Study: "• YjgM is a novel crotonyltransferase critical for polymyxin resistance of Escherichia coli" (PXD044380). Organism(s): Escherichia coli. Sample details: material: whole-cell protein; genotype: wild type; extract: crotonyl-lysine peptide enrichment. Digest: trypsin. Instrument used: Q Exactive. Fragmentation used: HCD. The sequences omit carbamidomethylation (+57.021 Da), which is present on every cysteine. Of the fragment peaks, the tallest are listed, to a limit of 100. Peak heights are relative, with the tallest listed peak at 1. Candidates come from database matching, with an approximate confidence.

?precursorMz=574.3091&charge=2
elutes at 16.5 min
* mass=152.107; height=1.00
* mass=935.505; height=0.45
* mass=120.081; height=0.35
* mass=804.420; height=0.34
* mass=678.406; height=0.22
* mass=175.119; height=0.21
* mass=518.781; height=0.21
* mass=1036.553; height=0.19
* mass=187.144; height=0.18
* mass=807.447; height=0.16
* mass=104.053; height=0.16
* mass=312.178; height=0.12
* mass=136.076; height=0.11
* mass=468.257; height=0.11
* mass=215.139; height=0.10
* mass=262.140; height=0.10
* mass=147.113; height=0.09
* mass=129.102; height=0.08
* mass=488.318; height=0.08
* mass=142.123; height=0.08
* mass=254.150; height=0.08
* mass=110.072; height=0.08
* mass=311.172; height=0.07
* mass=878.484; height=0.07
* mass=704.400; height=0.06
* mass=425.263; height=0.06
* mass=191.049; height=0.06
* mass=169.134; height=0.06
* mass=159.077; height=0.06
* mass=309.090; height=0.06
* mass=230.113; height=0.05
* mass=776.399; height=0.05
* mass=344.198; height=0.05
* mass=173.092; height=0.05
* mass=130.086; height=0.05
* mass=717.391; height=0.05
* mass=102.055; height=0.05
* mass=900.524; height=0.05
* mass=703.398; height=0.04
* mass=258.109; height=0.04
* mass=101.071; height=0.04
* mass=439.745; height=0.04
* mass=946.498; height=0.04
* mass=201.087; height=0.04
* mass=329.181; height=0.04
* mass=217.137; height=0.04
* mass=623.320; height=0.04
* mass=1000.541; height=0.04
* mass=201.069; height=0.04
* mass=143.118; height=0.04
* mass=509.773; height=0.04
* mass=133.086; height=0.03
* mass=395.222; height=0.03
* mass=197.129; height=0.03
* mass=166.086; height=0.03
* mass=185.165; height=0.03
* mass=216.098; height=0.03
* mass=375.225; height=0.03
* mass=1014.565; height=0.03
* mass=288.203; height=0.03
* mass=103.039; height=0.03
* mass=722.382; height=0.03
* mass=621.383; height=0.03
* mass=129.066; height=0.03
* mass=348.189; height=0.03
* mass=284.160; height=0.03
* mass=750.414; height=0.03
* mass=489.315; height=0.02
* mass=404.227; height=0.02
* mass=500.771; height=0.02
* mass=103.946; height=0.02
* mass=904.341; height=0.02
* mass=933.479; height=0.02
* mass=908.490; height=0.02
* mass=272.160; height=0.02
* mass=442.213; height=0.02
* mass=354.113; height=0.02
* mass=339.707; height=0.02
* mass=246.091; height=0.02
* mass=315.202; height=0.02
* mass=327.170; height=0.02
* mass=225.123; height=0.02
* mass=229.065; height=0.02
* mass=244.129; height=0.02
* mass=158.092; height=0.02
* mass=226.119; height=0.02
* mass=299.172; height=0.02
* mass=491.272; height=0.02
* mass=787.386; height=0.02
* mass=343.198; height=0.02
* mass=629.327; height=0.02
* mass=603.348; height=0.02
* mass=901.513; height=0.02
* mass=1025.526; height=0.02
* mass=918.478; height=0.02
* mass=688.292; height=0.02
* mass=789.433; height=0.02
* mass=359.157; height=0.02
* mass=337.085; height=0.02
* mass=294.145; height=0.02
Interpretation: FK[+68.0262]SNDSLLR (0.99)
Elemental formula: C51H82N14O16; Calculated mass: 1146.6033 Da; Error: +0.3 ppm; Matched intensity: 18%; Backbone bonds with an ion: 7 of 8; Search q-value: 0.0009; Protein's organism: Escherichia coli; Neutral mass: 1146.604 Da; Residues the ladder does not order: S6-L7
What each peak is: Imm-F = 120.081, y7+ = 804.420, y1+ = 175.119, y4+ = 488.318, b2+ = 344.198, y6+ = 717.391, y8+ = 1000.541, y2+ = 288.203, y8++ = 500.771, b2-NH3+ = 327.170, y1-NH3+ = 158.092, y7-NH3+ = 787.386, y5+ = 603.348